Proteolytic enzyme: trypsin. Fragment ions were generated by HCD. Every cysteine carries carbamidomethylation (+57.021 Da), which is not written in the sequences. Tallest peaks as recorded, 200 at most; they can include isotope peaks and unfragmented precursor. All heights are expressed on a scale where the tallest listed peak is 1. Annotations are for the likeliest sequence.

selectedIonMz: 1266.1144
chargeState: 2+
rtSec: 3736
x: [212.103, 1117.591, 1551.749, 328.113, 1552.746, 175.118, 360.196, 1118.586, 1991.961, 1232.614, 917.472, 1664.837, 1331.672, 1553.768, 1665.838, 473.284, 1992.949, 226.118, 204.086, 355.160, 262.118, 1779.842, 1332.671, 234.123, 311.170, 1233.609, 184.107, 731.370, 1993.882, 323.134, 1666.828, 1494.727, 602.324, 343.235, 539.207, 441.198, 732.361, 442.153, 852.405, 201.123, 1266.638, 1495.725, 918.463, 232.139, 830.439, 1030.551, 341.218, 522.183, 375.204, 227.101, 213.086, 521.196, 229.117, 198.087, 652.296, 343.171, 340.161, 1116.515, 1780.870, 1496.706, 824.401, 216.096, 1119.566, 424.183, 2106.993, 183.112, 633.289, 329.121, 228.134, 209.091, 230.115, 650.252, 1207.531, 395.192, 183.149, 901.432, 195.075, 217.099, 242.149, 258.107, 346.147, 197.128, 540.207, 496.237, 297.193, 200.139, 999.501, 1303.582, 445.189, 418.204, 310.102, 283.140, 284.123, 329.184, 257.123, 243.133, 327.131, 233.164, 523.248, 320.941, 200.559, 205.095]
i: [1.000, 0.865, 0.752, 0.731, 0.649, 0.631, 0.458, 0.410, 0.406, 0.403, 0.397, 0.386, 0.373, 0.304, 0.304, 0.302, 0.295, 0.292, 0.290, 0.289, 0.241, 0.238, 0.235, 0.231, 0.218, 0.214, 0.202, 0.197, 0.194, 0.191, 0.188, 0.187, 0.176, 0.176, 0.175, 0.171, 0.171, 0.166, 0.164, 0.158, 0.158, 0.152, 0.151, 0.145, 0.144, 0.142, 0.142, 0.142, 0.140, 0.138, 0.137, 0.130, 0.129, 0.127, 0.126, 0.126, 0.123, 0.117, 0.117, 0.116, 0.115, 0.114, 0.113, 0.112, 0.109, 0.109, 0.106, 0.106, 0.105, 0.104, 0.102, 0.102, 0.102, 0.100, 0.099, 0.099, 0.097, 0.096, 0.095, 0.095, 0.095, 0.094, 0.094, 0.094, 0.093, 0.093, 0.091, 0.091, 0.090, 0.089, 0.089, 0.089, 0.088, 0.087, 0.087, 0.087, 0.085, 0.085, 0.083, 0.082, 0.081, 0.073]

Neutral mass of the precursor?
From (m/z − 1.00728) × 2 we get 2530.214 Da.

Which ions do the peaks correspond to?
  175.118 y(1)
  360.196 y(4)
  473.284 y(5)
  602.324 y(6)
  731.370 y(7)
  830.439 y(8)
  917.472 y(9)
  1030.551 y(10)
  1117.591 y(11)
  1232.614 y(12)
  1331.672 y(13)
  1494.727 y(14)
  1551.749 y(15)
  1664.837 y(16)
  1779.842 y(17)
  1991.961 y(19)
  201.123 b(2)
  329.184 b(3)
  343.171 y(4)-NH3
  824.401 y(16)-NH3++
  183.112 b(2)-H2O
  311.170 b(3)-H2O
  523.248 b(5)-NH3
  184.107 PN-CO internal
  198.087 SQ-H2O internal
  212.103 PN internal
  213.086 PD internal
  216.096 SQ internal
  226.118 QP internal
  228.134 IGG internal
  229.117 DL internal
  243.133 EI internal
  327.131 NPD internal
  328.113 PDD internal
  340.161 QPN internal
  424.183 PNPD internal
  441.198 PDDL internal
  442.153 NPDD internal
  445.189 SVEE internal
  539.207 PNPDD internal
  652.296 PNPDDL internal
  540.207 PNPDD internal M+1
  1118.586 y(11) M+1
  1233.609 y(12) M+1
  1332.671 y(13) M+1
  1495.725 y(14) M+1
  1552.746 y(15) M+1
  1665.838 y(16) M+1
  1666.828 y(16) M+2
  1992.949 y(19) M+1

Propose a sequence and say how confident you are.
LSQPNPDDLGYVDSISVEEIGGAR (prob. 0.99)

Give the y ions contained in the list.
y1, y4, y5, y6, y7, y8, y9, y10, y11, y12, y13, y14, y15, y16, y17 and y19.

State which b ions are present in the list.
b2 and b3.

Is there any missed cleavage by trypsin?
There are none.